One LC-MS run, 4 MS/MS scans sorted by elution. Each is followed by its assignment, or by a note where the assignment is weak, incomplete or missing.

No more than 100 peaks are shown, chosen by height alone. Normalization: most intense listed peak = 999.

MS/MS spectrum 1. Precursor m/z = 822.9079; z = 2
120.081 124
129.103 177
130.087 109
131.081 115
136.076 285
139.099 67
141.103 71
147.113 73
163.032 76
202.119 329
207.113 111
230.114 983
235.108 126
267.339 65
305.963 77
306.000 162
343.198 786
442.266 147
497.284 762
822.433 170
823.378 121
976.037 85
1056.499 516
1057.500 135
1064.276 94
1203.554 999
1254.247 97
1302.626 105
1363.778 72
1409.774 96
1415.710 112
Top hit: (cam)-TALVFGQMNEPPGAR (very low, 35%)
Fragment assignments: y_5 = 497.28, y_10 = 1056.50, y_11 = 1203.55, y_12 = 1302.63, y_13 = 1415.71, b_2 = 230.11, b_3 = 343.20, b_4 = 442.27, a_1 = 131.08, a_2 = 202.12, imm F = 120.08, y_10+i = 1057.50

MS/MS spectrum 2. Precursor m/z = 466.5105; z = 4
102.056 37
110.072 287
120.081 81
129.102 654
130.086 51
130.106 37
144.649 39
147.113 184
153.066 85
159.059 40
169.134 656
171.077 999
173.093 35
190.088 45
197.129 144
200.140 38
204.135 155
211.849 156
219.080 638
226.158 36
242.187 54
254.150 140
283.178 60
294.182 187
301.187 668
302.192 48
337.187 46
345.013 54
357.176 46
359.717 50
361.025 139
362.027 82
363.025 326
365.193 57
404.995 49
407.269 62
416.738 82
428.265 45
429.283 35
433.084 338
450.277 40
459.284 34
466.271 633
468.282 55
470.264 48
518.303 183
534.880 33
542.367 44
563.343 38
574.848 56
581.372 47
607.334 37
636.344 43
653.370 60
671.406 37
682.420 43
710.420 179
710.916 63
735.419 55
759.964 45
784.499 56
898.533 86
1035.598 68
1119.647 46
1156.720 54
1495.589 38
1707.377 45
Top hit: DMPVGTIIHNIELKPGK with an M+1 precursor (high, 99%)
Fragment assignments: y_1 = 147.11, y_2 = 204.14, y_3 = 301.19, y_4 = 429.28, y_5 = 542.37, y_6 = 671.41, y_7 = 784.50, y_8 = 898.53, y_9 = 1035.60, y_9^2 = 518.30, y_10^2 = 574.85, y_13^2 = 710.42, y_14^2 = 759.96, y_1-18 = 129.10, y_1-17 = 130.09, y_3-18 = 283.18, a_2 = 219.08, int PVG = 254.15, int NIE = 357.18, int IHN = 365.19, int ELKP = 468.28, int NIEL = 470.26, imm E = 102.06, imm H = 110.07, y_1-18+i = 130.11, y_3+i = 302.19, y_13^2+i = 710.92

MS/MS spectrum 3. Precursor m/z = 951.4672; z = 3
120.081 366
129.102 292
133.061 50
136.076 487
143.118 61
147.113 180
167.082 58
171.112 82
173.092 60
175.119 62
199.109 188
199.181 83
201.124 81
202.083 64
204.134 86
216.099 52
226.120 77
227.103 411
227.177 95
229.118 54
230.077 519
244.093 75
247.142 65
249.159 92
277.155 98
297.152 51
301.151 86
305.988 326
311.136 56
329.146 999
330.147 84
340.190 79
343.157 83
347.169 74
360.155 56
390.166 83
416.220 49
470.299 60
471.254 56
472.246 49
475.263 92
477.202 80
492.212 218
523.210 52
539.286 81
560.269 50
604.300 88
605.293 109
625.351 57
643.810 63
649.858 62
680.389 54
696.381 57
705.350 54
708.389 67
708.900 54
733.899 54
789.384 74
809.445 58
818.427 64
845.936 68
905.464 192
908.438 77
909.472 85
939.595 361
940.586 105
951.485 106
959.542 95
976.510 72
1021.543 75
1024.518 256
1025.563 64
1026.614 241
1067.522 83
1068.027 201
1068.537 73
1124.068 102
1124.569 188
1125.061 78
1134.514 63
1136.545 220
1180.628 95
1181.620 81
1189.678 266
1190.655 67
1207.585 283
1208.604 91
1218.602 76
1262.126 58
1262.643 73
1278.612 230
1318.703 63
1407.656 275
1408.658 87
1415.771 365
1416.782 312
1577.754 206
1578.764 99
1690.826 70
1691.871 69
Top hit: NDVYILSGEGILGLEAAC(cam)ASLTEKGDR with an M+1 precursor (fairly high, 90%)
Fragment assignments: y_1 = 175.12, y_3 = 347.17, y_4 = 475.26, y_5 = 604.30, y_6 = 705.35, y_7 = 818.43, y_8 = 905.46, y_9 = 976.51, y_10 = 1136.55, y_11 = 1207.59, y_12 = 1278.61, y_13 = 1407.66, y_15 = 1577.75, y_15^2 = 789.38, y_16 = 1690.83, y_16^2 = 845.94, y_21^2 = 1067.52, y_22^2 = 1124.07, y_23^2 = 1180.63, y_24^2 = 1262.13, b_2 = 230.08, b_3 = 329.15, b_4 = 492.21, b_5 = 605.29, y_10-17^2 = 560.27, b_3-18 = 311.14, a_2 = 202.08, a_3 = 301.15, int GI-28 = 143.12, int GI = 171.11, int IL-28 = 199.18, int LS = 201.12, int IL = 227.18, int GEG = 244.09, int YI-28 = 249.16, int YI = 277.16, imm Y = 136.08, b_3+i = 330.15, y_21^2+i = 1068.03, y_21^2+2i = 1068.54, y_22^2+i = 1124.57, y_13+i = 1408.66, y_15+i = 1578.76

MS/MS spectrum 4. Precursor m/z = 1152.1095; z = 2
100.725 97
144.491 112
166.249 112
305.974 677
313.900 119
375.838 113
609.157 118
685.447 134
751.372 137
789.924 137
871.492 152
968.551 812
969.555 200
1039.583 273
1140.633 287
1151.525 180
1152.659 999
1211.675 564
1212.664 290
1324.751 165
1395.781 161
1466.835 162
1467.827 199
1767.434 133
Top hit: MFIDDTIAAIATAPGEGGIGILR with an M+1 precursor (fairly high, 90%)
Fragment assignments: y_7 = 685.45, y_9 = 871.49, y_10 = 968.55, y_11 = 1039.58, y_12 = 1140.63, y_13 = 1211.68, y_14 = 1324.75, y_15 = 1395.78, y_16 = 1466.84, y_10+i = 969.56, y_16+i = 1467.83

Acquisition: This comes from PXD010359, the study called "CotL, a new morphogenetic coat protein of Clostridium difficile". Organism of origin: Clostridioides difficile 630. The sample: strain: 630; material: spores; extract: total spore proteins, urea 8 M. Proteolytic enzyme: trypsin. Note that the data were acquired on Q Exactive HF with HCD fragmentation.